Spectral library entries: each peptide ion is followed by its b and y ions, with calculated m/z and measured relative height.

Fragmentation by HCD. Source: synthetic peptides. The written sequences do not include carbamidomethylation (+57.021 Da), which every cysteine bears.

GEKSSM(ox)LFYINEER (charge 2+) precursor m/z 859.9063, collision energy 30
(175.119 30) y1
(187.071 5) b2
(304.162 35) y2
(315.166 20) b3
(402.198 27) b4
(433.204 7) y3
(489.230 9) b5
(547.247 50) y4
(636.266 15) b6
(660.331 50) y5
(749.350 17) b7
(766.874 91) y12^2
(823.394 98) y6
(896.418 22) b8
(970.463 100) y7
(1059.482 5) b9
(1083.547 60) y8
(1172.566 5) b10
(1230.582 23) y9
(1317.614 29) y10
(1404.646 62) y11

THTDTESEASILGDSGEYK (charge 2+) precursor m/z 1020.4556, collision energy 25
(147.113 5) y1
(239.114 100) b2
(310.176 22) y2
(340.162 20) b3
(455.188 17) b4
(496.240 10) y4
(556.236 7) b5
(583.272 38) y5
(685.279 22) b6
(698.299 7) y6
(755.321 47) y7
(772.311 5) b7
(868.405 37) y8
(901.353 17) b8
(969.932 17) y18^2
(972.391 26) b9
(981.489 12) y9
(1059.422 12) b10
(1068.521 29) y10
(1139.558 23) y11
(1172.507 16) b11
(1268.600 13) y12
(1285.591 28) b12
(1355.633 28) y13
(1457.639 12) b14
(1484.675 10) y14
(1585.723 12) y15
(1700.750 17) y16
(1730.735 12) b17
(1801.797 43) y17

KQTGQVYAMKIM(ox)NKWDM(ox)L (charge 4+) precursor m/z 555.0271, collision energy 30
(132.102 54) y1
(257.161 9) b2
(272.148 13) b5^2
(279.137 7) y2
(321.682 6) b6^2
(358.208 6) b3
(415.230 15) b4
(543.289 100) b5
(605.802 14) y9^2
(642.357 83) b6
(671.322 28) y10^2
(706.840 80) y11^2
(788.372 72) y12^2
(822.381 7) y6
(837.906 14) y13^2
(1082.501 11) y8

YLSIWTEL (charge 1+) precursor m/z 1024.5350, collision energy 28
(261.145 21) y2
(277.155 60) b2
(362.192 22) y3
(364.187 100) b3
(477.271 25) b4
(548.271 77) y4
(663.350 54) b5
(764.398 39) b6
(893.440 21) b7

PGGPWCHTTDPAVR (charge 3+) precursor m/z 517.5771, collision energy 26
(155.081 23) b2
(175.119 16) y1
(212.103 12) b3
(221.642 6) y4^2
(380.203 3) y7^2
(396.666 17) b7^2
(442.277 100) y4
(447.190 24) b8^2
(448.733 10) y8^2
(495.235 9) b5
(497.714 3) b9^2
(528.748 11) y9^2
(555.227 61) b10^2
(557.304 14) y5
(621.788 7) y10^2
(639.272 4) b12^2
(655.266 7) b6
(658.352 27) y6
(670.314 19) y11^2
(698.825 29) y12^2
(727.336 85) y13^2
(759.400 19) y7
(896.458 6) y8

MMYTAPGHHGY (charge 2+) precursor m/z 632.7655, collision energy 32
(182.081 34) y1
(239.103 28) y2
(263.088 42) b2
(334.151 8) y6^2
(369.670 5) y7^2
(376.162 33) y3
(426.152 7) b3
(501.725 4) y9^2
(513.220 9) y4
(570.242 7) y5
(667.295 100) y6
(738.332 29) y7
(839.379 27) y8
(1002.443 32) y9
(1083.450 6) b10
(1133.483 4) y10

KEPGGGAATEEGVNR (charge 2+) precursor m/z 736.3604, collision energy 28
(175.119 1) y1
(258.145 4) b2
(289.162 1) y2
(355.198 1) b3
(412.219 1) b4
(445.252 4) y4
(574.294 3) y5
(597.299 1) b7
(607.792 100) y13^2
(672.313 4) y14^2
(703.337 2) y6
(804.385 7) y7
(875.422 7) y8
(898.427 1) b10
(946.459 2) y9
(1003.480 3) y10
(1027.469 1) b11
(1060.502 3) y11
(1117.523 6) y12
(1214.576 30) y13
(1343.619 4) y14

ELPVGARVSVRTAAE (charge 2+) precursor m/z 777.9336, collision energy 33
(148.060 5) y1
(219.098 6) y2
(243.134 7) b2
(290.135 1) y3
(340.187 4) b3
(391.182 1) y4
(439.255 1) b4
(494.780 5) y9^2
(496.277 1) b5
(547.283 2) y5
(558.810 3) y11^2
(567.314 1) b6
(582.846 11) b11^2
(608.344 1) y12^2
(633.370 3) b12^2
(646.352 2) y6
(656.870 24) y13^2
(668.888 4) b13^2
(704.407 19) b14^2
(713.412 100) y14^2
(723.415 3) b7
(733.384 6) y7
(822.483 1) b8
(832.452 7) y8
(909.515 1) b9
(1008.584 1) b10
(1116.612 1) y11
(1215.680 1) y12
(1312.733 1) y13

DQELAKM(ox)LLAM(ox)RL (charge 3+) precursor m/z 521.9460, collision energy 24
(132.102 12) y1
(244.093 45) b2
(253.641 6) y4^2
(288.203 2) y2
(310.183 8) y5^2
(343.179 1) b6^2
(366.725 2) y6^2
(373.135 18) b3
(416.697 19) b7^2
(435.238 13) y3
(440.243 5) y7^2
(473.239 15) b8^2
(486.219 8) b4
(504.291 15) y8^2
(506.276 100) y4
(529.781 11) b9^2
(539.809 33) y9^2
(557.257 6) b5
(565.300 2) b10^2
(596.351 46) y10^2
(619.360 29) y5
(660.873 97) y11^2
(685.352 7) b6
(732.444 7) y6
(832.387 14) b7
(879.479 3) y7
(945.471 16) b8

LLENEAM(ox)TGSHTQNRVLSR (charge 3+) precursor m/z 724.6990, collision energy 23
(227.175 39) b2
(356.218 12) b3
(470.261 4) b4
(487.281 3) y8^2
(555.810 3) y9^2
(599.304 12) b5
(627.837 11) y11^2
(678.361 17) y12^2
(751.878 21) y13^2
(787.397 52) y14^2
(851.918 24) y15^2
(908.940 60) y16^2
(973.461 100) y17^2
(1030.003 8) y18^2

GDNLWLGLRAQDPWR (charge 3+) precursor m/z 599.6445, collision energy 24
(173.056 3) b2
(175.119 1) y1
(287.099 14) b3
(400.183 10) b4
(458.251 15) y3
(464.741 5) y7^2
(521.283 4) y8^2
(549.794 47) y9^2
(573.278 2) y4
(586.262 6) b5
(606.336 65) y10^2
(612.828 1) b11^2
(670.341 1) b12^2
(699.375 100) y11^2
(701.337 1) y5
(755.917 15) y12^2
(772.374 2) y6
(812.939 9) y13^2
(869.452 1) b8
(870.452 1) y14^2